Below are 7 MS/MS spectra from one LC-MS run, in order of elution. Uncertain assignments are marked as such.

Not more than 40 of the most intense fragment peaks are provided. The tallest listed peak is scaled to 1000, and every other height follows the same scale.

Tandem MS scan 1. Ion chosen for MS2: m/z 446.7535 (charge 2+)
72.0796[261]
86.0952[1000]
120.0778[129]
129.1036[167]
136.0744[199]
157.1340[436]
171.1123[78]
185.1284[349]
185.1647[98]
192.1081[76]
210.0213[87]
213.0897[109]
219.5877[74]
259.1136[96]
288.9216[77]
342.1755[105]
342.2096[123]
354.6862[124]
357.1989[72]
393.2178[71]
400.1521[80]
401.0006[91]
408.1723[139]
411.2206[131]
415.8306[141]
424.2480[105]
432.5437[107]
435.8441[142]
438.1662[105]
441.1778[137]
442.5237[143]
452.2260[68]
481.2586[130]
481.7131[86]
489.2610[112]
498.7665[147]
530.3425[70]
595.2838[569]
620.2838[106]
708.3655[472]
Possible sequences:
1. ALLGSFER 65%
2. other 35%
Observed mass: 891.492 Da
Peak assignments:
* 86.10 = imm L/I
* 595.28 = y5
* 708.37 = y6
* 157.13 = a2
* 185.13 = b2
* 120.08 = imm F
* 354.69 = y6^2
* 424.25 = b5-18
* 171.11 = internal LG

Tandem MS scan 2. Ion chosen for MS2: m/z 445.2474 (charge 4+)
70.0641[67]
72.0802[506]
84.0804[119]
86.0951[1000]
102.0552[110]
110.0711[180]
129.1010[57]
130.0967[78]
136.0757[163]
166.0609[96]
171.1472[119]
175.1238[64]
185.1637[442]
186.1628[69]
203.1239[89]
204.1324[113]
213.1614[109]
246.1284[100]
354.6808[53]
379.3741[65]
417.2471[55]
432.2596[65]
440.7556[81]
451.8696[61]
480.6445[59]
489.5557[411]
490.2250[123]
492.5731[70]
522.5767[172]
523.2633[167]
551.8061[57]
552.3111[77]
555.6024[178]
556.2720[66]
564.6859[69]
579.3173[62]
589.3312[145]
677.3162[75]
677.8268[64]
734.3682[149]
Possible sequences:
1. IVVIDNHGQFTHLER 60%
2. other 40%
Observed mass: 1776.960 Da
Peak assignments:
* 86.10 = imm L/I
* 72.08 = imm V
* 185.16 = a2
* 110.07 = imm H
* 102.06 = imm E
* 213.16 = b2
* 677.32 = y11^2
* 417.25 = y3

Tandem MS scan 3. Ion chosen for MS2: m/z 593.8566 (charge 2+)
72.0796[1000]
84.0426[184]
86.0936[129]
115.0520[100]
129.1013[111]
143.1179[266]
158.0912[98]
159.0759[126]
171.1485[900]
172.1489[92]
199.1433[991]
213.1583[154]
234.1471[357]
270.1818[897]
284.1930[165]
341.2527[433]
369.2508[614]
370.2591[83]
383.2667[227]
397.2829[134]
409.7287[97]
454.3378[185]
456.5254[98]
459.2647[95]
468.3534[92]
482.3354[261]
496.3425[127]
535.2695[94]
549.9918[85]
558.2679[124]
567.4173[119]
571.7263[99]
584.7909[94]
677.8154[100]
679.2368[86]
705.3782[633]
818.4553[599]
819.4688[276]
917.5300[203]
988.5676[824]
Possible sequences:
1. VVAVLIGSDVSK 99%
PTMs: none
Error: +1.5 ppm
Protein's organism: Haloferax mediterranei
Observed mass: 1185.699 Da
Peak assignments:
* 72.08 = imm V
* 199.14 = b2
* 171.15 = a2
* 270.18 = b3
* 988.57 = y10
* 705.38 = y7
* 369.25 = b4
* 818.46 = y8
* 341.25 = a4
* 234.15 = y2
* 482.34 = b5
* 383.27 = internal VAVL
* 917.53 = y9
* 454.34 = a5
* 213.16 = internal VL
* 397.28 = internal AVLI
* 86.09 = imm L/I
* 129.10 = y1-18
* 409.73 = y8^2
* 459.26 = y9^2
* 535.27 = y5

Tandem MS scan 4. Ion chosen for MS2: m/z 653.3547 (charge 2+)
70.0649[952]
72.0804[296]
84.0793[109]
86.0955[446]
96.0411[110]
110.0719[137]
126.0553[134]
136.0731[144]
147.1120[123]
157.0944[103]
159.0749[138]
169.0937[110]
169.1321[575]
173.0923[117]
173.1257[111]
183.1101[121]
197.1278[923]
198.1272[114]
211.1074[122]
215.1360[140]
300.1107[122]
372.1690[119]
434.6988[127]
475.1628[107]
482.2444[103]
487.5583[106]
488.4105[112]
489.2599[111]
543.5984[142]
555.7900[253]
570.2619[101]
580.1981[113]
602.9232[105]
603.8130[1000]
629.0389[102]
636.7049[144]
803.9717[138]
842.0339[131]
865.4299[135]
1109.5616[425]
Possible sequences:
1. VPPFATQFGDVK 90%
PTMs: none
Error: +14.1 ppm
Protein's organism: Haloferax mediterranei
Observed mass: 1304.695 Da
Peak assignments:
* 603.81 = y11^2
* 70.06 = imm P
* 197.13 = b2
* 169.13 = a2
* 1109.56 = y10
* 72.08 = imm V
* 865.43 = y8
* 147.11 = y1
* 173.09 = internal AT
* 84.08 = imm K-17

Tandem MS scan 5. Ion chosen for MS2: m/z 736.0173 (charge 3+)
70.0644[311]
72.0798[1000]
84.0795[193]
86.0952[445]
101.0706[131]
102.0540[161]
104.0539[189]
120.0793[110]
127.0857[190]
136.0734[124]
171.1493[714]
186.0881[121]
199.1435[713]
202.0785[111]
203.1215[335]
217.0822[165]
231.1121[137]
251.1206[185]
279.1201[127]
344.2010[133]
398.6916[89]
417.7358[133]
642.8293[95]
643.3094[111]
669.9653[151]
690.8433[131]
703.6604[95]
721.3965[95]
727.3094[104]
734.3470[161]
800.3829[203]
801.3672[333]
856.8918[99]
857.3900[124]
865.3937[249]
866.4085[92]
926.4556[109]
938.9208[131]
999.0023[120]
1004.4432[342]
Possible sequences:
1. VVMFQGMEGYDDIRPGYTK 90%
PTMs: none
Error: +3.0 ppm
Protein's organism: Haloferax mediterranei
Observed mass: 2205.030 Da
Peak assignments:
* 72.08 = imm V
* 171.15 = a2
* 199.14 = b2
* 86.10 = imm L/I
* 1004.44 = y17^2
* 801.37 = y14^2
* 70.06 = imm P
* 865.39 = y15^2
* 84.08 = imm K-17
* 104.05 = imm M
* 102.05 = imm E
* 669.97 = y17^3
* 101.07 = imm Q
* 938.92 = y16^2
* 857.39 = y15-17^2+i
* 136.07 = imm Y
* 186.09 = internal QG
* 120.08 = imm F
* 856.89 = y15-17^2
* 721.40 = y6

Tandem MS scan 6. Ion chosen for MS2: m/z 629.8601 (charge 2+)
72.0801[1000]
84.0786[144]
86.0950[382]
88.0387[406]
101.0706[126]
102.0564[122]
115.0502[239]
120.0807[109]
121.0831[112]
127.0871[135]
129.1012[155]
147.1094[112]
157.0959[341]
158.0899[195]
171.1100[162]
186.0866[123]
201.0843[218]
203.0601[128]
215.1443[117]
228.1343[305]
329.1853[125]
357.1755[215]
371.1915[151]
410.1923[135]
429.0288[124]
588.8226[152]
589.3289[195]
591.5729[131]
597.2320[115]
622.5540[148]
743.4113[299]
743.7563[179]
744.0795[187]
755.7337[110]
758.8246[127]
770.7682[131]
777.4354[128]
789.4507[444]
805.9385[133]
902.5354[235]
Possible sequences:
1. VGAELGLVEMIK 90%
PTMs: none
Error: +4.3 ppm
Protein's organism: Haloferax mediterranei
Observed mass: 1257.706 Da
Peak assignments:
* 72.08 = imm V
* 789.45 = y7
* 86.10 = imm L/I
* 157.10 = b2
* 228.13 = b3
* 902.54 = y8
* 357.18 = b4
* 129.10 = a2
* 371.19 = internal GAEL

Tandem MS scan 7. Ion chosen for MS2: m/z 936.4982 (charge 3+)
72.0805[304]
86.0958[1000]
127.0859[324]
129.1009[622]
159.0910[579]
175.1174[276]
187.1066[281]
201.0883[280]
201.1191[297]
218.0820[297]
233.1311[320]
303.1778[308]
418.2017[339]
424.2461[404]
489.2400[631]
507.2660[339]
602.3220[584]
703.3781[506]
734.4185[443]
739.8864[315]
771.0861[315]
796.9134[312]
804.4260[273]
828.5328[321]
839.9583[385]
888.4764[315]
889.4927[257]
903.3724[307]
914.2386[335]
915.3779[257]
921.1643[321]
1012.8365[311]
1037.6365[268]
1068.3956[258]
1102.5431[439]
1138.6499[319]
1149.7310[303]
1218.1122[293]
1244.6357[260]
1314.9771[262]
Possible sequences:
1. VKPNLVLSEASPDELIAEAQTLADQR 90%
PTMs: none
Error: +0.5 ppm
Protein's organism: Haloferax mediterranei
Observed mass: 2806.473 Da
Peak assignments:
* 86.10 = imm L/I
* 489.24 = y4
* 602.32 = y5
* 703.38 = y6
* 1102.54 = y10
* 418.20 = y3
* 1138.65 = b11
* 303.18 = y2
* 72.08 = imm V
* 175.12 = y1
* 1244.64 = b24-17^2

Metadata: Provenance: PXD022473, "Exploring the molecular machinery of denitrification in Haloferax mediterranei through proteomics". Taxonomy: Haloferax mediterranei ATCC 33500. The sample: strain: R-4 (ATCC 33500); material: membrane fraction (detergent micelles); genotype: wild type; treatment: anaerobic with 50 mM nitrate (denitrifying); time: 6 days anaerobic incubation; medium: 20% salt water with 0.5% yeast extract; extract: Triton X-100 solubilised membrane proteins; method: reversed-phase peptide LC, positive ESI QTOF, Auto MS/MS. Cleavage enzyme: trypsin. Fragmentation type: CID.